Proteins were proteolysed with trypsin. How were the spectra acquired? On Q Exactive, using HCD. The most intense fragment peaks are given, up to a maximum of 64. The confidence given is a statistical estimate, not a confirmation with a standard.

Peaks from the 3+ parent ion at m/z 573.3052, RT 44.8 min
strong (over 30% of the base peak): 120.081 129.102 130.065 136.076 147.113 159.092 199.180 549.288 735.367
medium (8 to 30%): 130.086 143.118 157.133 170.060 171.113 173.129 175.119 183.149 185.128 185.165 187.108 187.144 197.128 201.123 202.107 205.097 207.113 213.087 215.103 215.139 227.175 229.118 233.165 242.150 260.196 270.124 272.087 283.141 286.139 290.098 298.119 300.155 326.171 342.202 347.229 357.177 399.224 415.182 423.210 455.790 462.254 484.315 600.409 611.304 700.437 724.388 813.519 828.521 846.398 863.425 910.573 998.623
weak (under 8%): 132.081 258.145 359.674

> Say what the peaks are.
y1-H2O	129.102
y1-NH3	130.086
y1	147.113
imm W	159.092
a2	199.180
b2	227.175
y2	260.196
internal SDS-H2O	272.087
internal LDG	286.139
internal SDS	290.098
internal GLE	300.155
b3	342.202
y3	347.229
y6-NH3++	359.674
b4	399.224
internal DGLE	415.182
y7-H2O++	423.210
y4	462.254
y5	549.288
b7-H2O	724.388
y6	735.367
y7-NH3	846.398
y7	863.425

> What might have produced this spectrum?
LLDGLETIQWSDSIK
Confidence: very high, 99%
Next best: none in contention

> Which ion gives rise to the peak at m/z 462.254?
The ion observed at m/z 462.254 is y4. It represents the last 4 residues (DSIK), charge 1+.

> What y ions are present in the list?
y1, y2, y3, y4, y5, y6 and y7.